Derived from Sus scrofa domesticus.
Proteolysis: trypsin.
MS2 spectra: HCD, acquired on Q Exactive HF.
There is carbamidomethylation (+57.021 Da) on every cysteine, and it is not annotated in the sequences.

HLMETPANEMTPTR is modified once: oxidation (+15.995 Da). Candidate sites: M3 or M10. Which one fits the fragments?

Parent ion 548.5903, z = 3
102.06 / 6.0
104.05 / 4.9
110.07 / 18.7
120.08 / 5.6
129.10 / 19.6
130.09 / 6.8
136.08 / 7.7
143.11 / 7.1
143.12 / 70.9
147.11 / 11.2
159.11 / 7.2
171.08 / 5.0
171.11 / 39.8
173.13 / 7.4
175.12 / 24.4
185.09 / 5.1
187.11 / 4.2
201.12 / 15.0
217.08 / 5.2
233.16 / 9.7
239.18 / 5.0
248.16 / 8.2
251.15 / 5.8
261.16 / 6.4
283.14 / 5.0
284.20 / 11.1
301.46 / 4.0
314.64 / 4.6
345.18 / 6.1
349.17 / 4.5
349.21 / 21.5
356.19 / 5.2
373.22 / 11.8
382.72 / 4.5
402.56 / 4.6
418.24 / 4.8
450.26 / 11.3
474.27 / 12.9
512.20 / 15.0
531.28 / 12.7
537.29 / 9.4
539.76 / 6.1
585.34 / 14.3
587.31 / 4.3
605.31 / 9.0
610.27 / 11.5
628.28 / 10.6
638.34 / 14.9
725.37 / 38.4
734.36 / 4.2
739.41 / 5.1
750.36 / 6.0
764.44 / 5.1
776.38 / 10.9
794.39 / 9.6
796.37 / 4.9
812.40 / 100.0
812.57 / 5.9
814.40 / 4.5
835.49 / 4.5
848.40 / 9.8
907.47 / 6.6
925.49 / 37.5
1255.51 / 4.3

Supporting ion data: y5 at 605.31, b5 at 628.28 and y7 at 848.40. Fit: M3, not M10. Site = M3; peptide = HLM[Oxidation]ETPANEMTPTR.

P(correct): 0.99
Peak annotations:
ion	m/z
imm(E)	102.06
imm(M)	104.05
imm(H)	110.07
y1	175.12
y3++	187.11
b2	251.15
b5++	314.64
y3-NH3	356.19
y3	373.22
y4	474.27
y5	605.31
b5-H2O	610.27
b5	628.28
y6	734.36
b7	796.37
y7	848.40